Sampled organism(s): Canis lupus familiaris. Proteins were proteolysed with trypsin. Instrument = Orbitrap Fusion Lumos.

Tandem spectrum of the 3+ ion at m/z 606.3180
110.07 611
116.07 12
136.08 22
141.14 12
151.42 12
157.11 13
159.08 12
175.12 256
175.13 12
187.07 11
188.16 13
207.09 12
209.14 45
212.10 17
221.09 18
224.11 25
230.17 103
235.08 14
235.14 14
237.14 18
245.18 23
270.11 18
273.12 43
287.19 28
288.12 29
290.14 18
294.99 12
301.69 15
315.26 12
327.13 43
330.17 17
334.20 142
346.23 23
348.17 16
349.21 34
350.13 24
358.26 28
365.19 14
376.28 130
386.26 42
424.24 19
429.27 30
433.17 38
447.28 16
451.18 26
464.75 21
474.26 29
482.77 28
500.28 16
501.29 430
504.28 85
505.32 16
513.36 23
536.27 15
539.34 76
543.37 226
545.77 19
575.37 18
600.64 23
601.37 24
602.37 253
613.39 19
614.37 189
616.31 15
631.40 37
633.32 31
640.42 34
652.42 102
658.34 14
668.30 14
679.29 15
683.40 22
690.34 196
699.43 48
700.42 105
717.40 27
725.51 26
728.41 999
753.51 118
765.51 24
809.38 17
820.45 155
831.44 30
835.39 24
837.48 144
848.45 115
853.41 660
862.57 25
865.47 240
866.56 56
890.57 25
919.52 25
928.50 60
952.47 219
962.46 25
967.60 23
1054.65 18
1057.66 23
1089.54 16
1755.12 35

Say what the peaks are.
- 110.07: Imm-H
- 136.08: Imm-Y
- 157.11: y(1)-H2O
- 159.08: internal-GE-CO
- 175.12: y(1)
- 187.07: internal-GE
- 209.14: internal-HV-CO
- 221.09: internal-YG
- 230.17: tag ion
- 237.14: internal-HV
- 270.11: internal-GET-H2O
- 273.12: y(2)-NH3
- 287.19: b(1)
- 288.12: internal-GET
- 290.14: y(2)
- 330.17: internal-TLD
- 350.13: internal-YGE
- 358.26: a(2)
- 365.19: internal-LNH
- 386.26: b(2)
- 424.24: b(6)-H2O^2
- 451.18: internal-YGET
- 474.26: b(7)-NH3^2
- 482.77: b(7)^2
- 501.29: b(3)
- 504.28: y(4)
- 536.27: y(9)-H2O^2
- 600.64: parent-NH3^3
- 614.37: b(4)
- 633.32: y(5)
- 690.34: y(6)
- 700.42: a(5)
- 728.41: b(5)
- 835.39: y(7)-H2O
- 837.48: a(6)
- 848.45: b(6)-NH3
- 853.41: y(7)
- 865.47: b(6)
- 952.47: y(8)
- 1089.54: y(9)

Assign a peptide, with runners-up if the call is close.
[TMT6plex]-GVDLNHVYGETLDR
Estimated confidence: near certain, 99%

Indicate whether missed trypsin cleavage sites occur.
No site was missed.

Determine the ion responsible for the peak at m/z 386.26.
The signal at m/z 386.26 corresponds to b(2), namely the first 2 residues (GV), charge 1+.